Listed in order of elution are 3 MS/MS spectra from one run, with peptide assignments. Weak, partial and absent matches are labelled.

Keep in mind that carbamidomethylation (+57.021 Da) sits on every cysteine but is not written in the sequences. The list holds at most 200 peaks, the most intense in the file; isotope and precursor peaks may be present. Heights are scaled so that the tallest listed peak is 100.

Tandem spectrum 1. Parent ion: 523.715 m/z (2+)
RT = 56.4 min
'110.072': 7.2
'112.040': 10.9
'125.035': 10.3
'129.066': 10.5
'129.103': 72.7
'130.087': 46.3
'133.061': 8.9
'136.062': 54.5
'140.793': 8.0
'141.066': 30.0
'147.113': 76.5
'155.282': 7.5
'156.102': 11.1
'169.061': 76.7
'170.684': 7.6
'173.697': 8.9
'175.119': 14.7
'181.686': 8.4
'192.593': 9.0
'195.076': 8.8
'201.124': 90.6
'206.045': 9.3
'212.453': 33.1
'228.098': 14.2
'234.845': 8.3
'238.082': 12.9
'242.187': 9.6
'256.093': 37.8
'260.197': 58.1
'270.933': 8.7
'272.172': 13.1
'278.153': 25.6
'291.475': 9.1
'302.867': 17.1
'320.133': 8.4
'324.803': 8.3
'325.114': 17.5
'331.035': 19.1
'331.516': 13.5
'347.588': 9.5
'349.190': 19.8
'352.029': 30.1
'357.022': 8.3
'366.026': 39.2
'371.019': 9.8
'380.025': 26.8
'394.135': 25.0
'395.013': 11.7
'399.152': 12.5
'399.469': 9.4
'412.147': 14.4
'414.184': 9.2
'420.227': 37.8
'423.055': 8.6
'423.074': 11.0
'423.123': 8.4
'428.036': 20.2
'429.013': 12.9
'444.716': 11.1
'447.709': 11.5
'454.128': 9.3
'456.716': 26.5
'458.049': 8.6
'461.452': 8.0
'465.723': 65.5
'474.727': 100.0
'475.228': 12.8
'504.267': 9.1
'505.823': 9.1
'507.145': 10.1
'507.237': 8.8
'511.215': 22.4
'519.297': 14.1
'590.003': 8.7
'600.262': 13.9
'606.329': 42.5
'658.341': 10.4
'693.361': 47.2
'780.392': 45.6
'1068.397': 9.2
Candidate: (ac)-S(ph)GSSSVAAMK
Posterior probability: 0.98
Identified fragments: [(129.103, "y1-H2O"), (130.087, "y1-NH3"), (147.113, "y1"), (169.061, "b2-H3PO4"), (256.093, "b3-H3PO4"), (278.153, "y2"), (349.190, "y3"), (420.227, "y4"), (474.727, "parent-H3PO4²⁺"), (475.228, "parent-H3PO4²⁺ 13C"), (519.297, "y5"), (600.262, "b7-H3PO4"), (606.329, "y6"), (693.361, "y7"), (780.392, "y8")]

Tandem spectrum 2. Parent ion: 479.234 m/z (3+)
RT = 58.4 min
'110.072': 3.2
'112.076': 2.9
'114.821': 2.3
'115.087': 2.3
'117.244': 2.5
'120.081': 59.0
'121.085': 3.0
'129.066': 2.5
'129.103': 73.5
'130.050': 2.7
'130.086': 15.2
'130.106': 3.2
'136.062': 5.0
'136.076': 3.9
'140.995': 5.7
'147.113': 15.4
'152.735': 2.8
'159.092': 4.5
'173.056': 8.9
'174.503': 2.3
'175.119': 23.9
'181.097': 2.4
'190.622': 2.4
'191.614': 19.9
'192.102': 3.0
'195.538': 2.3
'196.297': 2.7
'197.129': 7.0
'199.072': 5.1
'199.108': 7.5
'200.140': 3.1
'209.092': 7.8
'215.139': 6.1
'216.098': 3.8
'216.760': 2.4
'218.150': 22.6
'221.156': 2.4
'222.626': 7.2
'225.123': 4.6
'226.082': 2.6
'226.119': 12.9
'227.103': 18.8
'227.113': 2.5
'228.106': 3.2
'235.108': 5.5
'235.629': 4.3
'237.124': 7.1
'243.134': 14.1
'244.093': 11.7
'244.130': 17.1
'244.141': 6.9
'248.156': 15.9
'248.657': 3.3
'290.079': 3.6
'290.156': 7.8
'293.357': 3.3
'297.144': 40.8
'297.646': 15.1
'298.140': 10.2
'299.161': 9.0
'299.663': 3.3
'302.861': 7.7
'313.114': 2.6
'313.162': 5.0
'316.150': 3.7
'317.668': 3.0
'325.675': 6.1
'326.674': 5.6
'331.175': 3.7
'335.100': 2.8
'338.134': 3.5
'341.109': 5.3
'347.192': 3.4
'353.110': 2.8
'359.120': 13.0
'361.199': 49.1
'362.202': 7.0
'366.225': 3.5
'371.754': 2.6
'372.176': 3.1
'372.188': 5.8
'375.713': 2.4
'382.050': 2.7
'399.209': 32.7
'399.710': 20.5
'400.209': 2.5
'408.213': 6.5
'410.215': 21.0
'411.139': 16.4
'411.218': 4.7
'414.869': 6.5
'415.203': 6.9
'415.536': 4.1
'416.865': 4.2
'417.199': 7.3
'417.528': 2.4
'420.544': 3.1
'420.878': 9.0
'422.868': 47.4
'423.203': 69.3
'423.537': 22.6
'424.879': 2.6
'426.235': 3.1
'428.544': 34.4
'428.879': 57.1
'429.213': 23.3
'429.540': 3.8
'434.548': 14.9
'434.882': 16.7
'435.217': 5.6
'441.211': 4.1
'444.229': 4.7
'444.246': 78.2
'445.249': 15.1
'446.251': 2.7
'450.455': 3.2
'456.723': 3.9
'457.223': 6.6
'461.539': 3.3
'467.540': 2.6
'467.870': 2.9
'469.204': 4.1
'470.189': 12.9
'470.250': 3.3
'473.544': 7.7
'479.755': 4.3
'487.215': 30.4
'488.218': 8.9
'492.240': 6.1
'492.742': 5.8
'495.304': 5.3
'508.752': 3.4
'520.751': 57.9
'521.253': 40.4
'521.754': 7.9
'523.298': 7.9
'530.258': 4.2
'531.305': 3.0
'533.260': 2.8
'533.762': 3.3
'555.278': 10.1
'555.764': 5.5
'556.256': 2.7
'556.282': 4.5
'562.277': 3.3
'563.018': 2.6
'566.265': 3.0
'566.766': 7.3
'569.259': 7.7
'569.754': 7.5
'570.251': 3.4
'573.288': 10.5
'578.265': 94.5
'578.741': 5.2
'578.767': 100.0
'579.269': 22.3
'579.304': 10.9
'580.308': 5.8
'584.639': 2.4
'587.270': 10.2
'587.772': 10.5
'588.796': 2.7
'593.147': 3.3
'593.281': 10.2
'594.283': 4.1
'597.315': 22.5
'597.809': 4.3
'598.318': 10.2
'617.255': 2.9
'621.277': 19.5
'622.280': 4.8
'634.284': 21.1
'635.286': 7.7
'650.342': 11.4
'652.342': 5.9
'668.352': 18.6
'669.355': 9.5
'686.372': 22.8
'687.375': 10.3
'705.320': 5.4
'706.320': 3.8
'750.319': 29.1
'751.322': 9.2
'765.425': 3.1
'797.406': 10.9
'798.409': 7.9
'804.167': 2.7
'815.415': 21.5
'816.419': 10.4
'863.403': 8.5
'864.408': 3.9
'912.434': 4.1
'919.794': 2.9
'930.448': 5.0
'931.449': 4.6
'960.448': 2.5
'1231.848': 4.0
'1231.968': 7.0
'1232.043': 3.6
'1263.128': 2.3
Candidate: SRS(ph)PLELEPEAK
Posterior probability: 0.75
Lower-ranked matches: S(ph)RSPLELEPEAK (0.20)
These differ only in where the modification sits.
Identified fragments for the first candidate: [(129.103, "y1-H2O"), (130.086, "y1-NH3"), (130.106, "y1-H2O 13C"), (147.113, "y1"), (200.140, "y2-H2O"), (218.150, "y2"), (222.626, "y4²⁺"), (227.113, "b2-NH3"), (298.140, "internal PEA"), (313.162, "b3-H3PO4"), (347.192, "y3"), (372.176, "internal ELE"), (399.209, "y7-H2O²⁺"), (399.710, "y7-H2O²⁺ 13C"), (400.209, "y7-H2O²⁺ 13C2"), (408.213, "y7²⁺"), (410.215, "b4-H3PO4"), (411.139, "b3"), (411.218, "b4-H3PO4 13C"), (423.203, "b7-H2O²⁺"), (426.235, "y4-H2O"), (444.246, "y4"), (445.249, "y4 13C"), (446.251, "y4 13C2"), (523.298, "b5-H3PO4"), (555.278, "y5-H2O"), (556.282, "y5-H2O 13C"), (573.288, "y5"), (587.772, "y10-H2O²⁺"), (593.281, "a5"), (594.283, "a5 13C"), (621.277, "b5"), (622.280, "b5 13C"), (652.342, "b6-H3PO4"), (686.372, "y6"), (687.375, "y6 13C"), (750.319, "b6"), (751.322, "b6 13C"), (765.425, "b7-H3PO4"), (797.406, "y7-H2O"), (798.409, "y7-H2O 13C"), (815.415, "y7"), (816.419, "y7 13C"), (863.403, "b7"), (864.408, "b7 13C")]

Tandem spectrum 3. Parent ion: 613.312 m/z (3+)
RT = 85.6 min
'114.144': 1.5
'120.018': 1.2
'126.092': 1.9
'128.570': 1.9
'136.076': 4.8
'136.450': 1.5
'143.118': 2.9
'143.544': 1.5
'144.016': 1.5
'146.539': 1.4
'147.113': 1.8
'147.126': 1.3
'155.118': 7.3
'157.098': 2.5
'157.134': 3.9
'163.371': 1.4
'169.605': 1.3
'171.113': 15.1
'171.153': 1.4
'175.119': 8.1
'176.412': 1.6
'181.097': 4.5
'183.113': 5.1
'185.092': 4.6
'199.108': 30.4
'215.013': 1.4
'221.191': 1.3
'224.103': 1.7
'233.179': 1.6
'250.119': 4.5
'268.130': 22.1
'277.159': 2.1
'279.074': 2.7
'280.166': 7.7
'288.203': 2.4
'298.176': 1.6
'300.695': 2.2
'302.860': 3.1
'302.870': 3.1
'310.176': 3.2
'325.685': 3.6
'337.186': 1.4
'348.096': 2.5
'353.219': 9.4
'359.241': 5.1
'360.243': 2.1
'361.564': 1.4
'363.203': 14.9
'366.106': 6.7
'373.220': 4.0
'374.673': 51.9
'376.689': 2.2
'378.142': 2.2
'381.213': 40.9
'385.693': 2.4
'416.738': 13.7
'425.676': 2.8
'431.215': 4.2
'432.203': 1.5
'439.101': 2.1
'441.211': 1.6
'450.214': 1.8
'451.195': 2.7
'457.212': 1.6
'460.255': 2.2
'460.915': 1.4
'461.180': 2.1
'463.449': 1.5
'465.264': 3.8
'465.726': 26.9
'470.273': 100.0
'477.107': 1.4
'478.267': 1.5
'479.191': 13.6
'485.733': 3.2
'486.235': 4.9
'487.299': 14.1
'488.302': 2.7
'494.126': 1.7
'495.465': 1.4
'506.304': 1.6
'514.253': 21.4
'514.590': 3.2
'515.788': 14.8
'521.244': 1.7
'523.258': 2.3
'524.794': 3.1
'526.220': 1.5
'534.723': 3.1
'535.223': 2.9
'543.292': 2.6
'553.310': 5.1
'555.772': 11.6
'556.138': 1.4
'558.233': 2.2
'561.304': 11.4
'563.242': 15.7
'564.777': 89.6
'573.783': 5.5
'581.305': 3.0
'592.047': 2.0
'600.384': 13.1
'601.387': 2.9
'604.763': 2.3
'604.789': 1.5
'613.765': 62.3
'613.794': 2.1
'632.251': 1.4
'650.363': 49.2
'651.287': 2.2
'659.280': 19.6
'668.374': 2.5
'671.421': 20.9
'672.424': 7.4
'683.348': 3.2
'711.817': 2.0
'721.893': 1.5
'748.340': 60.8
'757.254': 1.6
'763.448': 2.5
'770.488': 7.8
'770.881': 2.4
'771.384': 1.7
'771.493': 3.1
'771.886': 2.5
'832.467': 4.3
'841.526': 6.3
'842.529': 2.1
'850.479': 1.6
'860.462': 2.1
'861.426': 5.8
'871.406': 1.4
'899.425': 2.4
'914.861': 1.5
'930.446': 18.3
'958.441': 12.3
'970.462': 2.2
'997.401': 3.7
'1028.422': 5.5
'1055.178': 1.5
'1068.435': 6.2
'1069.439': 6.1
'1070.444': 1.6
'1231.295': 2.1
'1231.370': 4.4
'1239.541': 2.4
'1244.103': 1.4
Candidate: LRTDSQS(ph)EAVAIQAIR
Posterior probability: 0.45
Lower-ranked matches: LRTDS(ph)QSEAVAIQAIR (0.45); LRT(ph)DSQSEAVAIQAIR (0.10)
These differ only in where the modification sits.
Identified fragments for the first candidate: [(175.119, "y1"), (288.203, "y2"), (300.695, "y5²⁺"), (359.241, "y3"), (360.243, "y3 13C"), (385.693, "b7-H3PO4²⁺"), (425.676, "b7-H2O²⁺"), (450.214, "b8-H3PO4²⁺"), (470.273, "y4-NH3"), (485.733, "b9-H3PO4²⁺"), (487.299, "y4"), (488.302, "y4 13C"), (534.723, "b9²⁺"), (535.223, "b9²⁺ 13C"), (600.384, "y5"), (601.387, "y5 13C"), (671.421, "y6"), (672.424, "y6 13C"), (683.348, "b6-H2O"), (770.488, "y7"), (771.493, "y7 13C"), (841.526, "y8"), (842.529, "y8 13C"), (899.425, "b8-H3PO4"), (970.462, "b9-H3PO4"), (997.401, "b8"), (1068.435, "b9"), (1069.439, "b9 13C"), (1070.444, "b9 13C2")]

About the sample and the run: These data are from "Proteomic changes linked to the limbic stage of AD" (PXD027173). Taxon: Homo sapiens. Sample conditions: material: brain tissue, entorhinal cortex; clinical group: Alzheimer's disease (Braak stage III-IV); extract: Fe(III)-IMAC phosphopeptide enrichment. Protein cleavage by trypsin. Run on Q Exactive HF, fragmented with HCD.